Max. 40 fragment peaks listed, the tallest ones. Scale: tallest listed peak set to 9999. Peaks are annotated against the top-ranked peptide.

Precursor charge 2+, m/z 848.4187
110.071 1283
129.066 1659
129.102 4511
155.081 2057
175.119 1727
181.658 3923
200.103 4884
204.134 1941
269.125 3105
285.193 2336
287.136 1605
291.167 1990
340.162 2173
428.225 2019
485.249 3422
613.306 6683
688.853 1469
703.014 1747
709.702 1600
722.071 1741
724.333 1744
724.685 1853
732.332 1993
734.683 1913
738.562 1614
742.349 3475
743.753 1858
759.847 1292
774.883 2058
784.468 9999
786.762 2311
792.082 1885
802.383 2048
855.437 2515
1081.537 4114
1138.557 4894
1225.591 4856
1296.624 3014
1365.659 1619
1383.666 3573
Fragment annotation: none
Best hit: unidentified
Precursor neutral mass: 1694.823 Da

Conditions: Sample source (organism): Mus musculus. Conditions of this sample: material: keratinocytes; genotype: Cre-inducible TurboID-MAP3K1 transgenic. The digesting enzyme was trypsin. Mass spectrometer Orbitrap Eclipse, fragmentation HCD.